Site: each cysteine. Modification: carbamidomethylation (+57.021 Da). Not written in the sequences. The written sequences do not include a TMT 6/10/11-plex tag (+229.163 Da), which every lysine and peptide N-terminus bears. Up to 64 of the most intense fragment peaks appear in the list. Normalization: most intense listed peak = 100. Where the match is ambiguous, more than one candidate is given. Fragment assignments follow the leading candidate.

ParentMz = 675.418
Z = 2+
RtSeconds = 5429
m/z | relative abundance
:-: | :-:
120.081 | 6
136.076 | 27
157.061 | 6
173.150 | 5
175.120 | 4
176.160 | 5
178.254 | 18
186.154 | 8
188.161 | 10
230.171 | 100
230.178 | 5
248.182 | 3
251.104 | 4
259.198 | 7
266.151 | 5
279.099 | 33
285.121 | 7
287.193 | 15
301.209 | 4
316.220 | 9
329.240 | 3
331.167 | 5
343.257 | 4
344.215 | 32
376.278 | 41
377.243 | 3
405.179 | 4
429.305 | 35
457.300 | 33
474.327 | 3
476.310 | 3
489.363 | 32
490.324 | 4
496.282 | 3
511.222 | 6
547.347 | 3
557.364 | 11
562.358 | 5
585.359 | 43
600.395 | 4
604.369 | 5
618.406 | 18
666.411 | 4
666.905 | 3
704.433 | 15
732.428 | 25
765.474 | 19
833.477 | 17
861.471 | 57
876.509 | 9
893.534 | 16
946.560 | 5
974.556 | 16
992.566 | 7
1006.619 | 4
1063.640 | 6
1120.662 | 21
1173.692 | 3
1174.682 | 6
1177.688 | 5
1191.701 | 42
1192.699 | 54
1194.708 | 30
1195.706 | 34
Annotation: imm. F (120.081); intact tag (230.171); a1+ (259.198); b1+ (287.193); a2+ (316.220); b2+ (344.215); y1+ (376.278); internal-QFE (405.179); a3+ (429.305); b3+ (457.300); y2+ (489.363); a4+ (557.364); b4+ (585.359); y3-H2O+ (600.395); y3+ (618.406); parent-H2O++ (666.411); parent-NH3++ (666.905); a5+ (704.433); b5+ (732.428); y4+ (765.474); a6+ (833.477); b6+ (861.471); y5-NH3+ (876.509); y5+ (893.534); a7+ (946.560); b7+ (974.556); y6+ (1006.619); y7+ (1063.640)
Proposed sequence: GGIQFELK [0.99]
Modifications: only the fixed ones
Matched intensity: 60%
Bond coverage: 7 of 7
Source protein: Extracellular ligand-binding receptor (Dhaf_4926, B8G0I4)
Protein positions: 81-88
Protein's organism: Desulfitobacterium hafniense
Termini: one end was not made by the enzyme

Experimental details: The sample derives from Desulfitobacterium hafniense DCB-2. Protein digestion was performed with trypsin. MS2 spectra: HCD, acquired on Orbitrap Fusion Lumos.